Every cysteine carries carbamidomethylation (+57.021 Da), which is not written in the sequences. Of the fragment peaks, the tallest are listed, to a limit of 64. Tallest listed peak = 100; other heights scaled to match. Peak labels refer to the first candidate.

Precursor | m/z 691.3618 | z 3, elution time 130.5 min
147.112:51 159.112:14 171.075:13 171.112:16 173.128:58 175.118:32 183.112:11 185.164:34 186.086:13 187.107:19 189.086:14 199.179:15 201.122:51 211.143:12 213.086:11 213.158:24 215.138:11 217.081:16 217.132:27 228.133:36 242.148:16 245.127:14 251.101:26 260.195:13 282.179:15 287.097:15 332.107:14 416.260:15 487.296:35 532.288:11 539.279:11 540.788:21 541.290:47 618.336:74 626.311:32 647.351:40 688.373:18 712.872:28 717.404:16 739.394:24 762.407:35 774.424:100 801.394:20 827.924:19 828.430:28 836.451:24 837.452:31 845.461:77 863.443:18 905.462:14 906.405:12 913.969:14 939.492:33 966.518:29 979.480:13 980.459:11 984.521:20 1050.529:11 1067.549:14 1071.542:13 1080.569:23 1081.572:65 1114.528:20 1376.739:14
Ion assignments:
- y1 +R, 175.12
- y3 +LQ, 416.26
- y4 +A, 487.30
- y5 +M, 618.34
- y6 +V, 717.40
- y7 +G, 774.42
- y8 +A, 845.46
- b2 +VI, 213.16
- b11, 1114.53
- a2, 185.16
- int. GLG, 228.13
- int. LAG, 242.15
- int. GND, 287.10
Potential peptides:
* VIESTQGLGNDLAGVMALQR 98%
Elemental formula: C87H150N26O30S
Monoisotopic mass: 2071.0732 Da
Mass error: -4.6 ppm
Protein match: Spectrin beta chain (SPTBN2, A0A671YL46)
Protein positions: 980-999
Species: Sparus aurata
Measured neutral mass: 2071.064 Da

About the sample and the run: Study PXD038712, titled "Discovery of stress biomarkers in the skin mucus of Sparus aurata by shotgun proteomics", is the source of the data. Species: Sparus aurata. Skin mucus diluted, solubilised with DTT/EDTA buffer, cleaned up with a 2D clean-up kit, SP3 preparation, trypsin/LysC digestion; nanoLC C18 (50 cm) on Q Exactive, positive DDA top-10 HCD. Sample conditions: material: skin mucus; treatment: hypoxia. Protease for the digest: trypsin. The mass spectrometer used for acquisition was Q Exactive.